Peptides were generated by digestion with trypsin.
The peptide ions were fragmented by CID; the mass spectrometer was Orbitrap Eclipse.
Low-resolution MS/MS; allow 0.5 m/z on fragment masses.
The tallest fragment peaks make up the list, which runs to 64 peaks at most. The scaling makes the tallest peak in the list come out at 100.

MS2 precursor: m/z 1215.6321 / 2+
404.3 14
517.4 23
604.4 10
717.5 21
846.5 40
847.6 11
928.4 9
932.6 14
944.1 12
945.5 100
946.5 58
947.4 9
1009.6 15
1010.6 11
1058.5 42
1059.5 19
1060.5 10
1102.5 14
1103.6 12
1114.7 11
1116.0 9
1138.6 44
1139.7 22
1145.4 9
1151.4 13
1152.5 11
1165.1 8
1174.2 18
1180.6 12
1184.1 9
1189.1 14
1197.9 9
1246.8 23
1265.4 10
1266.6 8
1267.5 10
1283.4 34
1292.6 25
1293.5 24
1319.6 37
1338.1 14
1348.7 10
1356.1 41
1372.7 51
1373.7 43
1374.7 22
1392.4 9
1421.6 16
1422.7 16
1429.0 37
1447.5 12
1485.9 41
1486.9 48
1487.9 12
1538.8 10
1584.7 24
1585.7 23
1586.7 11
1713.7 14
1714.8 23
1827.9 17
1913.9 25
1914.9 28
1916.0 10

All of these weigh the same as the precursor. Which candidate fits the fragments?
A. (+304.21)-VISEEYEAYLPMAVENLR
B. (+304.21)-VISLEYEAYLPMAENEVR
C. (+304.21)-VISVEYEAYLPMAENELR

Answer: B
Matching b and y ions: 4 for A, 16 for B and 4 for C.

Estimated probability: 99%
Annotation: b1 = 404.3 | b2 or y4 = 517.4 | b3 = 604.4 | b4 = 717.5 | b5 = 846.5 | b5 iso1 = 847.6 | y8-NH3 = 928.4 | y8 = 945.5 | y8 iso1 = 946.5 | b6 = 1009.6 | b6 iso1 = 1010.6 | y9 = 1058.5 | y9 iso1 = 1059.5 | b7 = 1138.6 | b7 iso1 = 1139.7 | y11 = 1292.6 | y11 iso1 = 1293.5 | b9 = 1372.7 | b9 iso1 = 1373.7 | y12 = 1421.6 | y12 iso1 = 1422.7 | b10 = 1485.9 | y13 = 1584.7 | y13 iso1 = 1585.7 | y14 = 1713.7 | y16 = 1913.9 | y16 iso1 = 1914.9